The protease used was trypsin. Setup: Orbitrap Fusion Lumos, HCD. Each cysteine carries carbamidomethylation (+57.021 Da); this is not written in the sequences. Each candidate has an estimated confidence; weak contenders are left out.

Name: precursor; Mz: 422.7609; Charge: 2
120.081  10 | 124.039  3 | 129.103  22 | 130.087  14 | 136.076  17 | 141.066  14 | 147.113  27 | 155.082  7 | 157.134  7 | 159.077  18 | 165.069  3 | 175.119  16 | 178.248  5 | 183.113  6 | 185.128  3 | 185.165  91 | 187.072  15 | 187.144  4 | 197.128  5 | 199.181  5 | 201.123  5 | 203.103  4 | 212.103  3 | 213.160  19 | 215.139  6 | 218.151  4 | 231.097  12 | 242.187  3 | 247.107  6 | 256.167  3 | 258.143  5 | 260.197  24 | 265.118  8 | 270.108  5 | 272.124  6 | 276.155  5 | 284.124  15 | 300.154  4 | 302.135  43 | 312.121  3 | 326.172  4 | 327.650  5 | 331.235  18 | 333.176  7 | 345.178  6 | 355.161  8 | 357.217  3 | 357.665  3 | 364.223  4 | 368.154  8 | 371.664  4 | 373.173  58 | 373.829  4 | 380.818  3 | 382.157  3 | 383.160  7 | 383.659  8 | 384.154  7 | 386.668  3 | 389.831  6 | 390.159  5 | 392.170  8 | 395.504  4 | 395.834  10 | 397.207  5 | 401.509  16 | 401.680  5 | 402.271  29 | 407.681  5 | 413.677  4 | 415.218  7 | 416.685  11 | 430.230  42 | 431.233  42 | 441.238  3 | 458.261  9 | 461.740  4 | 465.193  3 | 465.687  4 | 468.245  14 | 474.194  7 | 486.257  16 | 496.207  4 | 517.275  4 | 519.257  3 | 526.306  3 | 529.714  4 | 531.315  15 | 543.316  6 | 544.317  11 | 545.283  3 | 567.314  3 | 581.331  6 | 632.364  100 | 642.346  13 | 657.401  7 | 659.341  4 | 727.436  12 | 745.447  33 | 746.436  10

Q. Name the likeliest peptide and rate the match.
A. VLTEAAIK (confident, 99%)

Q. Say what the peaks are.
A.
- 147.113: y1
- 260.197: y2
- 331.235: y3
- 402.271: y4
- 531.315: y5
- 632.364: y6
- 745.447: y7
- 213.160: b2
- 129.103: y1-H2O
- 130.087: y1-NH3
- 242.187: y2-H2O
- 727.436: y7-H2O
- 364.223: y7-H2O(2+)
- 567.314: b6-H2O
- 185.165: a2
- 256.167: AAI internal
- 272.124: EAA internal
- 284.124: TEA-H2O internal
- 302.135: TEA internal
- 373.173: TEAA internal
- 415.218: LTEA internal

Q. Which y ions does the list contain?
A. y1, y2, y3, y4, y5, y6 and y7.

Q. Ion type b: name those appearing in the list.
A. b2.